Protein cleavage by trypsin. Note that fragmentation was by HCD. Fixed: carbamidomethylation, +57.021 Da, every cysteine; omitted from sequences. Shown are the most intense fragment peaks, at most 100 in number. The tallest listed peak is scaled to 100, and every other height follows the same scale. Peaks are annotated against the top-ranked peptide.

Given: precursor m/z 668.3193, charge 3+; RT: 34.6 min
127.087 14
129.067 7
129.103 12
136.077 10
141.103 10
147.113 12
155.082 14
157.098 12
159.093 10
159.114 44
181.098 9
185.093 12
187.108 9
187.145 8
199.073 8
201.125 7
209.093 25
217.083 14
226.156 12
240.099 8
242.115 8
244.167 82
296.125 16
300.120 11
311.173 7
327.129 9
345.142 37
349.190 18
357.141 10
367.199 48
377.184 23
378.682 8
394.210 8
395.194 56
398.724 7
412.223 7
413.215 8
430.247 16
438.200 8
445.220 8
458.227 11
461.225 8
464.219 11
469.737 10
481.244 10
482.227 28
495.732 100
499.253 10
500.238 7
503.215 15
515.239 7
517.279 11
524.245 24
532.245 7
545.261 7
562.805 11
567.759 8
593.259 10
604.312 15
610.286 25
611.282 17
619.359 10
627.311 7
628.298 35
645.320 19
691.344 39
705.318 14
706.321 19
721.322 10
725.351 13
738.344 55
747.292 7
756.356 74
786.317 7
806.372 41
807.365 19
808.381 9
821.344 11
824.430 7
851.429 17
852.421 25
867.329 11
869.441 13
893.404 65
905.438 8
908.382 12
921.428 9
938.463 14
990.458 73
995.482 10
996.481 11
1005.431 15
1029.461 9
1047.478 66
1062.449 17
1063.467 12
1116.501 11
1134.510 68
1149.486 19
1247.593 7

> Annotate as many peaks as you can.
m/z 127.09: int GP-CO
m/z 129.10: y1-H2O
m/z 147.11: y1
m/z 155.08: int GP
m/z 157.10: int PS-CO
m/z 159.09: W immonium
m/z 159.11: int SV-CO
m/z 185.09: int PS
m/z 187.11: int SV
m/z 199.07: int SE-H2O
m/z 201.13: int LS
m/z 209.09: b2-NH3
m/z 217.08: int SE
m/z 226.16: y2-H2O
m/z 242.12: int SGP
m/z 244.17: y2
m/z 296.13: b3-NH3
m/z 300.12: int PSD
m/z 327.13: int SEQ-H2O
m/z 345.14: int SEQ
m/z 357.14: int GPSD
m/z 394.21: b4-H2O
m/z 395.19: b4-NH3
m/z 412.22: b4
m/z 430.25: y3
m/z 438.20: y8-H2O++
m/z 458.23: int SEQL
m/z 481.24: b5-H2O
m/z 482.23: b5-NH3
m/z 495.73: y9++
m/z 499.25: b5
m/z 500.24: int PSVSE
m/z 515.24: y10-H2O++
m/z 517.28: y4
m/z 524.25: y10++
m/z 567.76: y11++
m/z 604.31: y5
m/z 610.29: b6-H2O
m/z 628.30: b6
m/z 691.34: y6
m/z 738.34: b7-H2O
m/z 756.36: b7
m/z 806.37: y7
m/z 851.43: b8-H2O
m/z 852.42: b8-NH3
m/z 869.44: b8
m/z 893.40: y8
m/z 938.46: b9-H2O
m/z 990.46: y9
m/z 995.48: b10-H2O
m/z 996.48: b10-H2O isotope
m/z 1029.46: y10-H2O
m/z 1047.48: y10
m/z 1116.50: y11-H2O
m/z 1134.51: y11
m/z 1247.59: y12

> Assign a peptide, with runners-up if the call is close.
QPSVSEQLSGPSDSSSWPK
Certainty: 0.99
Other candidates: none

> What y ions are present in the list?
y1, y2, y3, y4, y5, y6, y7, y8, y9, y10, y11 and y12.

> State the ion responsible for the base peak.
The annotation at m/z 495.732 is y9++, which stands for the last 9 residues (PSDSSSWPK), charge 2+.